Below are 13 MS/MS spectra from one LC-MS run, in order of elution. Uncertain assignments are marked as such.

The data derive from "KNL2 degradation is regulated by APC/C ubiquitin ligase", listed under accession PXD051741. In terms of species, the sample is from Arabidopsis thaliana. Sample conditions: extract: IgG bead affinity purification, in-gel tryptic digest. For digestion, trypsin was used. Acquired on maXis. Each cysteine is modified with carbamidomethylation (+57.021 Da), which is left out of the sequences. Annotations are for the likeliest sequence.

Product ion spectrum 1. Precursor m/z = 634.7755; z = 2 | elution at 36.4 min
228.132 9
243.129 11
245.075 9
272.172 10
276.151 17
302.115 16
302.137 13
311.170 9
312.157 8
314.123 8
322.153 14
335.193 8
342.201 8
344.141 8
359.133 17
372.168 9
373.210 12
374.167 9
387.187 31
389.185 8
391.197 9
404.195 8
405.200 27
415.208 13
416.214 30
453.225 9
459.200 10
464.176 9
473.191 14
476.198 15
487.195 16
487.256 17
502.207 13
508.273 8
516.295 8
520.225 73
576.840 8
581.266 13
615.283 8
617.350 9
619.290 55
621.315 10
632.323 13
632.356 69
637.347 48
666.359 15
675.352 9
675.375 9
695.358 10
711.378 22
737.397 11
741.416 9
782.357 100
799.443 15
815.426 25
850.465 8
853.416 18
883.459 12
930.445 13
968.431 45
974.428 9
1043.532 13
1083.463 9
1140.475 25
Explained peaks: y(2) +EK = 276.15, y(3) +E = 405.20, y(4) +D = 520.23, y(5) +V = 619.29, y(6) +Y = 782.36, y(7) +W = 968.43, y(8) +D = 1083.46, y(9) +G = 1140.48, b(5) = 487.20, y(3)-H2O = 387.19, y(4)-H2O = 502.21, a(5) = 459.20, internal-GDW = 359.13, internal-VDEE = 473.19
Proposed peptide: GAGDWYVDEEK [99%]
Chemical formula: C56H77N13O21; Residues the ladder does not order: G1-A2, E10-K11

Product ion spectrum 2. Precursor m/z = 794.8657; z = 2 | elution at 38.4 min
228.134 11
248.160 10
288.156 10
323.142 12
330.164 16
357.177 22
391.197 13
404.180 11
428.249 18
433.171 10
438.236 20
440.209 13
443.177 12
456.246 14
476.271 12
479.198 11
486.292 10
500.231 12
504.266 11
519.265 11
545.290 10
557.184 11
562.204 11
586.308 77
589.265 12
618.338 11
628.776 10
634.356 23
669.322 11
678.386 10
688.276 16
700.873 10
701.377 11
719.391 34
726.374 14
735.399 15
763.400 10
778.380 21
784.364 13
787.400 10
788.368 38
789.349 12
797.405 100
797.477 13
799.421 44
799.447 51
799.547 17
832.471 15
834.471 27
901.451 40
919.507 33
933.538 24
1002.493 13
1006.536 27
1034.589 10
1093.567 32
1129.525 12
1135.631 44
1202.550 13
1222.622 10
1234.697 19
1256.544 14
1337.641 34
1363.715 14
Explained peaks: y(4) = 586.31, y(6) +SD = 788.37, y(7) +I = 901.45, y(10) +DGE = 1202.55, b(7) = 688.28
Proposed peptide: LSGEDGEISDPQWR [90%]
Chemical formula: C67H101N19O26; Residues the ladder does not order: L1-E4, D5-E7, S9-D10, P11-R14
Further peaks fit a co-eluting peptide: FTDESSSLTEQITK/2 at m/z 793.38, with y(2) = 248.16, y(6) = 719.39, y(7) = 832.47, y(8) = 919.51, y(9) = 1006.54, y(10) = 1093.57, y(11) = 1222.62, y(12) = 1337.64

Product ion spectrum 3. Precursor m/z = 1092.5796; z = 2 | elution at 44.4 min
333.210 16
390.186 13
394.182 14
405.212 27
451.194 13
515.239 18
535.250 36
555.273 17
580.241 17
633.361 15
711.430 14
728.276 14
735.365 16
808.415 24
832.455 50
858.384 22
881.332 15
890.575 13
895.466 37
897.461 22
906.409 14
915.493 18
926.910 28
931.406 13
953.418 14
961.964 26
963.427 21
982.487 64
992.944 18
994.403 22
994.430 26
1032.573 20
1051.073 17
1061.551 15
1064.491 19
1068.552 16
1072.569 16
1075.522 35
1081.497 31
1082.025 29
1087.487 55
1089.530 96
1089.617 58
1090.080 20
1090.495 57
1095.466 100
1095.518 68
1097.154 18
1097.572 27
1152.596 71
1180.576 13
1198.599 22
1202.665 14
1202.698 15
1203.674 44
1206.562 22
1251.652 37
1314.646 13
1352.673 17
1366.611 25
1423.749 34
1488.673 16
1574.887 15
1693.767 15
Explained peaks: y(8) = 808.42, y(9) +S = 895.47, y(10) +S = 982.49, y(12) +GI = 1152.60, y(13) +V = 1251.65, y(15) +AT = 1423.75, b(5) = 633.36, b(7) +QA = 832.46, b(9) +TV = 1032.57, b(11) +GI = 1202.67, b(8)-H2O = 915.49, b(10)-NH3 = 1072.57, internal-IYQ = 405.21
Proposed peptide: LKDIYQATVGISSPGFTTSAK [90%]
Chemical formula: C98H158N24O32; Residues the ladder does not order: L1-Y5, G10-I11, P14-K21

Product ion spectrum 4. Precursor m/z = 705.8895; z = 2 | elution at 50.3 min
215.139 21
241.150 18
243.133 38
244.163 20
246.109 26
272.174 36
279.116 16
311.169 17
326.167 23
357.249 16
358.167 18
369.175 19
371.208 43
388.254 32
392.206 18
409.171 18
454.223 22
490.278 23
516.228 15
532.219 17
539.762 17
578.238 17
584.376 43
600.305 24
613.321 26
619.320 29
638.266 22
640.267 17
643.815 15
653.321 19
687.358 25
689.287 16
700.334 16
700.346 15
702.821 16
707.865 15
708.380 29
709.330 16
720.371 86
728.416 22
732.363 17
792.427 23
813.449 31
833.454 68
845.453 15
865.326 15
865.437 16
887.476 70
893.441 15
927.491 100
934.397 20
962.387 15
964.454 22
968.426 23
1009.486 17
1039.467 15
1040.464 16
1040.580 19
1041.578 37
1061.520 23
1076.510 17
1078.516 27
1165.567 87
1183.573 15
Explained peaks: y(3) +LQK = 388.25, y(5) +PV = 584.38, y(7) +DN = 813.45, y(8) +N = 927.49, y(9) +L = 1040.58, b(3) +ALW = 371.21
Proposed peptide: ALWLNDNPVLQK [90%]
Chemical formula: C65H103N17O18; Residues the ladder does not order: A1-W3, D6-N7, P8-V9, L10-K12

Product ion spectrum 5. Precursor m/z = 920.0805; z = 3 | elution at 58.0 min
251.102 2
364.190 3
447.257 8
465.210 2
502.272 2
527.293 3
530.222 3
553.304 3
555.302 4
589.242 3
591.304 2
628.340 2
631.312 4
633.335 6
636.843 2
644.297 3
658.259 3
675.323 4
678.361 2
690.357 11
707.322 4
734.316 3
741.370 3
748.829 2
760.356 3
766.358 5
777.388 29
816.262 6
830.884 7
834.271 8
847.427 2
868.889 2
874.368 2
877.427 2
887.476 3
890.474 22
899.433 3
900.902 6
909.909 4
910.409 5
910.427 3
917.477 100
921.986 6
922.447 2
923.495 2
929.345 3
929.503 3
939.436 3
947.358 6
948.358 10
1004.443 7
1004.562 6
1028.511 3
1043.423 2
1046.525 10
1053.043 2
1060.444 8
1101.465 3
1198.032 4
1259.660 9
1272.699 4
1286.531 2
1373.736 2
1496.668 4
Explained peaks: y(6) = 678.36, y(8) +DE = 922.45, y(15)++ = 830.88, y(18)++ +MDT = 1004.44, y(21)++ +CNI = 1198.03, b(2) +SY = 251.10, b(3) +L = 364.19, b(6)-NH3 = 734.32, b(16)-H2O++ = 909.91, b(16)-NH3++ = 910.41
Proposed peptide: SYLCNIMDTPGHVNFSDEMTASLR [90%]
Chemical formula: C116H180N32O40S3; Residues the ladder does not order: S1-Y2, C4-I6, M7-T9, P10-S16, D17-E18, M19-R24

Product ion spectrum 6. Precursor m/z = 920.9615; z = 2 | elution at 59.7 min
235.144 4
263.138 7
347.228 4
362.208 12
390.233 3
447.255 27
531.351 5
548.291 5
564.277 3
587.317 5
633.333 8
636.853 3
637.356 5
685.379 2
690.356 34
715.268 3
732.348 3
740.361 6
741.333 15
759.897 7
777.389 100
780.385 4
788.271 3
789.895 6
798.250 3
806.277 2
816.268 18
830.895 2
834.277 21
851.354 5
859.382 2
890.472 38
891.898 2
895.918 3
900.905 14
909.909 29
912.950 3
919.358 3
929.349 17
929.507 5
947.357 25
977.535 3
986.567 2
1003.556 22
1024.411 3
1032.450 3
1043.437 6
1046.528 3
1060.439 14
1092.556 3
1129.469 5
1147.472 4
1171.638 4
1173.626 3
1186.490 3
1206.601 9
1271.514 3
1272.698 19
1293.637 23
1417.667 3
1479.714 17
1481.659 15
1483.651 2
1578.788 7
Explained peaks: y(3) +LSK = 347.23, y(5) +AL = 531.35, y(9) = 977.54, y(10) +D = 1092.56, y(11) +N = 1206.60, y(12) +S = 1293.64, y(13) +W = 1479.71, y(13)++ = 740.36, y(14) +V = 1578.79, y(14)++ = 789.90, b(2) +YV = 263.14, b(3) +V = 362.21, b(4) +W = 548.29, a(2) = 235.14
Proposed peptide: YVVWSNDMESVALLSK [99%]
Chemical formula: C83H129N19O26S; Residues the ladder does not order: Y1-V2, M8-V11, A12-L13, L14-K16

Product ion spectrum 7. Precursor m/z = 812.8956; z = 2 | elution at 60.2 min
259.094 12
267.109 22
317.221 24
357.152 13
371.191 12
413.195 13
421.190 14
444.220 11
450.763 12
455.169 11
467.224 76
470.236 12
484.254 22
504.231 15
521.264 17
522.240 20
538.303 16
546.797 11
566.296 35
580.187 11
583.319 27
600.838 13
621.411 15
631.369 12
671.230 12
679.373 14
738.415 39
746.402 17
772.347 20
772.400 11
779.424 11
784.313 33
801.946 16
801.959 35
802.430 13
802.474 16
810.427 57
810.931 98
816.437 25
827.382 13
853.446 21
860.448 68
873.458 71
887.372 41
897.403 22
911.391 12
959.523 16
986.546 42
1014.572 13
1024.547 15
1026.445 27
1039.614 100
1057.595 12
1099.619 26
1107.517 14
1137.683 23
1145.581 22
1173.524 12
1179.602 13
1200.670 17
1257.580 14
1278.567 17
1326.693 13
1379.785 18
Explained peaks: y(6) = 738.42, y(7) +D = 853.45, b(2) +HE = 267.11, b(4) +GM = 455.17, b(7) +FGI = 772.35, b(8) +D = 887.37, b(11) +PFF = 1278.57
Proposed peptide: HEGMFGIDPFFISK [90%]
Chemical formula: C77H109N17O20S; Residues the ladder does not order: H1-E2, G3-M4, F5-I7, P9-F11, I12-K14

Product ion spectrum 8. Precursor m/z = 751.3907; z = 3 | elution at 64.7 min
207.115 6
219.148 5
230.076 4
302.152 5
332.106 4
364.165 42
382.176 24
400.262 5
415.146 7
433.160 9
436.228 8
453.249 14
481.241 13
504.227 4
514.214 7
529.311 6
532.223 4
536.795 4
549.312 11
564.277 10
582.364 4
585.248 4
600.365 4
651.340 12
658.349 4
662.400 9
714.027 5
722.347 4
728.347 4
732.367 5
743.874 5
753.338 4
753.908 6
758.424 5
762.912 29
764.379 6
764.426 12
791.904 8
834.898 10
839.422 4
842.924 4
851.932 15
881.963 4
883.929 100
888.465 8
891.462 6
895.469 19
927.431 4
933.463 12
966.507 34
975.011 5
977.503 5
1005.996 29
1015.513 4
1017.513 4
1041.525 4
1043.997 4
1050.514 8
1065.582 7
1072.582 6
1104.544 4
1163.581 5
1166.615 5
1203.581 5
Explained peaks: y(3) +KPR = 400.26, y(4) +E = 529.31, y(5) +E = 658.35, y(7) +MV = 888.47, y(9) +FQ = 1163.58, y(16)++ = 1006.00, y(7)-NH3++ = 436.23, y(14)-H2O++ = 881.96
Proposed peptide: LKDDIYEVIFQMVEEKPR [90%]
Chemical formula: C102H162N24O31S; Residues the ladder does not order: L1-K2, D3-I9, F10-Q11, M12-V13, K16-R18

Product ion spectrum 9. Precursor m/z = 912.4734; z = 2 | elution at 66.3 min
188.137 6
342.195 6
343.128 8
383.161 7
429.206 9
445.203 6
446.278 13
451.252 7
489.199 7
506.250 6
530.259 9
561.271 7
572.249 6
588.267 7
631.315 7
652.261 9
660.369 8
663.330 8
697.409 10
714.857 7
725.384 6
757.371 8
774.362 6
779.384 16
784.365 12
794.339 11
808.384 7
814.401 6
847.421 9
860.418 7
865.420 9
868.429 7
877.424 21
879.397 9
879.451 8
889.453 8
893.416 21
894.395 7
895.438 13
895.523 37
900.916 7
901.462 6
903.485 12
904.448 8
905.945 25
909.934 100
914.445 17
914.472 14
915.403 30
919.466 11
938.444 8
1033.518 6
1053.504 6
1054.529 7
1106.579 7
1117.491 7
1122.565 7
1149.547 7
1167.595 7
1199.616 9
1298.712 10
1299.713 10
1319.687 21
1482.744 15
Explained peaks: y(3) +WLK = 446.28, y(7) = 903.49, y(11) = 1319.69, y(12) +Y = 1482.74, b(7) = 808.38
Proposed peptide: EIVYSDTLSELQWLK [90%]
Chemical formula: C84H130N18O27; Residues the ladder does not order: E1-V3, S5-T7, S9-Q12, W13-K15

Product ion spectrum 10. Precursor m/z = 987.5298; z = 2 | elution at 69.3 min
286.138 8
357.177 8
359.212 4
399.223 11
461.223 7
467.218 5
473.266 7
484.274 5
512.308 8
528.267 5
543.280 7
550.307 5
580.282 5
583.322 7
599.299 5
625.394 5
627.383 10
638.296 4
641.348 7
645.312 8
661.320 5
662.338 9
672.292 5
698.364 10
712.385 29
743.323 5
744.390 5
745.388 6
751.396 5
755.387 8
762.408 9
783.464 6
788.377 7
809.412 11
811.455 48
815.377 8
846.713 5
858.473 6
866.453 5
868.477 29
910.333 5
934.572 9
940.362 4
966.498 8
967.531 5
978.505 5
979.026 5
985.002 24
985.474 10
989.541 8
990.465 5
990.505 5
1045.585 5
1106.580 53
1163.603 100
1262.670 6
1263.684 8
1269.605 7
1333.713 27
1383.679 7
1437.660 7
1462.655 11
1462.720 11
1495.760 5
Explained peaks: y(6) = 662.34, y(7) +F = 809.41, y(10) +PSI = 1106.58, y(11) +G = 1163.60, y(12) +V = 1262.67, y(13) +A = 1333.71, b(4) = 399.22, b(5) +L = 512.31, b(6) +E = 641.35, b(7) +A = 712.39, b(8) +V = 811.46, b(9) +G = 868.48, y(6)-NH3 = 645.31, a(8) = 783.46, internal-GEV = 286.14, internal-EAVG = 357.18, y(12) isotope = 1263.68
Proposed peptide: IGEVLEAVGPSIFLSADTR [90%]
Chemical formula: C88H144N22O29; Residues the ladder does not order: I1-V4, P10-I12, L14-R19

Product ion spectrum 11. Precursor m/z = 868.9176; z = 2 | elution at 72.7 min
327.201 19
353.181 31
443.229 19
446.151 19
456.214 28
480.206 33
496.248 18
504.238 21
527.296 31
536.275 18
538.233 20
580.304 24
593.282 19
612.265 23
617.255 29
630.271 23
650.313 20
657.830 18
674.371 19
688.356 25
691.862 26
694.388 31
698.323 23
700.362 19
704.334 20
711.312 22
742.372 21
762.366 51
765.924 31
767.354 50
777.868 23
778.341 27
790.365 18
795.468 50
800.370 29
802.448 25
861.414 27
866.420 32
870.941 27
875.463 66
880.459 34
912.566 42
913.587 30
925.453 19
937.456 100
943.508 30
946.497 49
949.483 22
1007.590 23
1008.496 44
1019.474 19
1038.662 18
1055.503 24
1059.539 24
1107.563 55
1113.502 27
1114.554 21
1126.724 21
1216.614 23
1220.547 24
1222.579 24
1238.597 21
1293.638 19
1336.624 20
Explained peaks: y(6) = 767.35, y(8) +GL = 937.46, y(9) +A = 1008.50, y(10) +V = 1107.56, y(11) +D = 1222.58, y(12) +N = 1336.62, b(6) = 630.27, b(8) +VA = 800.37, y(4)-NH3 = 443.23, b(6)-H2O = 612.27
Proposed peptide: DATLNDVAGLFCGLDR [90%]
Chemical formula: C73H117N21O26S; Residues the ladder does not order: D1-L4, G9-L10, F11-R16

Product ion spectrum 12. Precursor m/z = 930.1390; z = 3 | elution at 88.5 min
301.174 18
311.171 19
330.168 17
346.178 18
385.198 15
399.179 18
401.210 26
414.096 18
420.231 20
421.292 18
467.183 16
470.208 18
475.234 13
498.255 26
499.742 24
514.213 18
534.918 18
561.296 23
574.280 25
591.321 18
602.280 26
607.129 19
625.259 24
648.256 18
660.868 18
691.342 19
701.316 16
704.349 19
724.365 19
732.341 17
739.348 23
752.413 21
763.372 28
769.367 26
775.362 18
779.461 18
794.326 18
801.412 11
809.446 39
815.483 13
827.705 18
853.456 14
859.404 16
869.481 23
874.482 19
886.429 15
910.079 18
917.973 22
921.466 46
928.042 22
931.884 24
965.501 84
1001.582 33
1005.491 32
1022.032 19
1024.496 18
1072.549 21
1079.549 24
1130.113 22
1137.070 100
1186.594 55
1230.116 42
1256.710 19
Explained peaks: y(6) = 701.32, y(17)++ = 965.50, y(19)++ +DV = 1072.55, y(20)++ +E = 1137.07, y(21)++ +V = 1186.59, y(22)++ +S = 1230.12, b(3) +SEL = 330.17, b(8) = 859.40, b(5)-H2O = 498.26
Proposed peptide: SELSVEDVSELVEIGLQIFHSSENK [90%]
Chemical formula: C121H194N30O45; Residues the ladder does not order: S1-L3, D7-V8, S9-F19, H20-K25

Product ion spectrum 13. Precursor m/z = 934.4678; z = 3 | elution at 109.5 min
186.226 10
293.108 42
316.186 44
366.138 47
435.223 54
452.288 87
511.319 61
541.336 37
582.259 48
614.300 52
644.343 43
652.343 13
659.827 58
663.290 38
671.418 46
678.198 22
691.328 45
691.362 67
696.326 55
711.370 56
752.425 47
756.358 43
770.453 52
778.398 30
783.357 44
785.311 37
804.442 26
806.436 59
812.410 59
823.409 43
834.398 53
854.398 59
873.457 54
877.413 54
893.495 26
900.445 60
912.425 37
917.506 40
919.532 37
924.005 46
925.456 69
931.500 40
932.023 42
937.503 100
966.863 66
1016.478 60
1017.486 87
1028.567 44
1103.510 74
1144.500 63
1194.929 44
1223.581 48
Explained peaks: y(5) = 652.34, y(8) +YNS = 1016.48, y(9) +S = 1103.51, b(7) = 770.45, b(8) +F = 917.51, y(12)-NH3++ = 696.33, b(7)-H2O = 752.43
Proposed peptide: IAIMDILFSFIEFASSYNSYSNLR [60%]